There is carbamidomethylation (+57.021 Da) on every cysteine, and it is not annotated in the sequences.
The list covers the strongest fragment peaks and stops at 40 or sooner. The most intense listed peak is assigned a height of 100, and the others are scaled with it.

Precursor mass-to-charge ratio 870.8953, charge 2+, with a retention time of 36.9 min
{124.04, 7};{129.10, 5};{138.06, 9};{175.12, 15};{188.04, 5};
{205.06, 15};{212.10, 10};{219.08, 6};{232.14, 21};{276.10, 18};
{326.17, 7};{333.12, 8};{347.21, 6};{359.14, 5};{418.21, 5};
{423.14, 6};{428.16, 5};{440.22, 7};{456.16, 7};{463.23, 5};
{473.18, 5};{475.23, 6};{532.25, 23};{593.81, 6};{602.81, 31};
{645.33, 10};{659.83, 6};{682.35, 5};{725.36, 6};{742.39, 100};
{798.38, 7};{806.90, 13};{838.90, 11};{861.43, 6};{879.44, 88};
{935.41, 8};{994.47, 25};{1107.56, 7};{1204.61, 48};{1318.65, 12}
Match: GM(ox)AM(ox)NPIDHPLGGGEGR (prob. 0.99)
Formula: C70H113N23O25S2
Share of listed intensity explained: 88%
Bond coverage: 14 of 16
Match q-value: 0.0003
From protein: Large ribosomal subunit protein uL2 (rplB, Q73PM9)
Organism: Treponema denticola
Marked peaks:
{124.04, 7} (?);{129.10, 5} (?);{138.06, 9} (?);{175.12, 15} (y1);{188.04, 5} (?);
{205.06, 15} (b2);{212.10, 10} (b3-CH4SO);{219.08, 6} (int(M(ox)A));{232.14, 21} (y2);{276.10, 18} (b3);
{326.17, 7} (int(PID));{333.12, 8} (int(AM(ox)N));{347.21, 6} (?);{359.14, 5} (b4-CH4SO);{418.21, 5} (y4);
{423.14, 6} (b4);{428.16, 5} (?);{440.22, 7} (y9 2+);{456.16, 7} (?);{463.23, 5} (int(PIDH));
{473.18, 5} (b5-CH4SO);{475.23, 6} (y5);{532.25, 23} (y6);{593.81, 6} (y12-H2O 2+);{602.81, 31} (y12 2+);
{645.33, 10} (y7);{659.83, 6} (y13 2+);{682.35, 5} (?);{725.36, 6} (y8-NH3);{742.39, 100} (y8);
{798.38, 7} (?);{806.90, 13} (?);{838.90, 11} (parent-CH4SO 2+);{861.43, 6} (y9-H2O);{879.44, 88} (y9);
{935.41, 8} (b9-CH4SO);{994.47, 25} (y10);{1107.56, 7} (y11);{1204.61, 48} (y12);{1318.65, 12} (y13)

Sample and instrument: The analysed material came from Treponema denticola ATCC 35405. Recorded for this sample: strain: ATCC 35405. Enzyme used for proteolysis: trypsin. MS2 spectra: HCD, acquired on Q Exactive.